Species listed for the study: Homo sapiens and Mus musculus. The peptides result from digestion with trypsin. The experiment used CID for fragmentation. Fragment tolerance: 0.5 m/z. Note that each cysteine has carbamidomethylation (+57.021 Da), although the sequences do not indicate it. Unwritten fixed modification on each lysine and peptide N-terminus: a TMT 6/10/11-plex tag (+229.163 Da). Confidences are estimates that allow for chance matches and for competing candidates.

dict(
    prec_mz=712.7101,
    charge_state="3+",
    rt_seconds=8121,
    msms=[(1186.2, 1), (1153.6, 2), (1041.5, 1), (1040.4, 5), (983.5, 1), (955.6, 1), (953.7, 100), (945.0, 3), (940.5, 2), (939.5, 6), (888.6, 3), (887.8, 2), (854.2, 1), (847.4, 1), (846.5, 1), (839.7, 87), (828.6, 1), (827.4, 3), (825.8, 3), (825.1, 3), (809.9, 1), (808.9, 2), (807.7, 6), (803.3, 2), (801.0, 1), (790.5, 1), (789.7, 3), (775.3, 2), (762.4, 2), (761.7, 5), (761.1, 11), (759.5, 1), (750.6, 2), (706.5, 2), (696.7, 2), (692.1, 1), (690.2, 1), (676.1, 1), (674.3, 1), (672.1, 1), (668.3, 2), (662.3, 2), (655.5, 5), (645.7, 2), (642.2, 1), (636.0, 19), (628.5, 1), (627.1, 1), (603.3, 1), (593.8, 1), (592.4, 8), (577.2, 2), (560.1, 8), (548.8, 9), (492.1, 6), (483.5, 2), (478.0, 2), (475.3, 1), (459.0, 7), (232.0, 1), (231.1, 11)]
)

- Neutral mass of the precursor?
  First m/z − 1.00728, then × 3: 2135.108 Da.

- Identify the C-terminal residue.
  Aspartate, i.e. D.

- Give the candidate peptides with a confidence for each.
  SVVLMSHLGRPDGVPMPD (high, 99%)

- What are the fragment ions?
  231.1 is y2+; 459.0 is y4+; 548.8 is b8++; 560.1 is b14+++; 592.4 is b15+++; 636.0 is b16+++; 655.5 is b10++; 761.1 is b12++; 827.4 is y8+; 839.7 is b14++; 953.7 is b16++; 1040.4 is y10+; 1041.5 is y10+ isotope

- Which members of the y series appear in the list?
  y2, y4, y8 and y10.

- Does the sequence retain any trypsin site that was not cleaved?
  No site was missed.

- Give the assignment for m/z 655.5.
  The peak at m/z 655.5 is the ion b10++, which here means the first 10 residues (SVVLMSHLGR), charge 2+.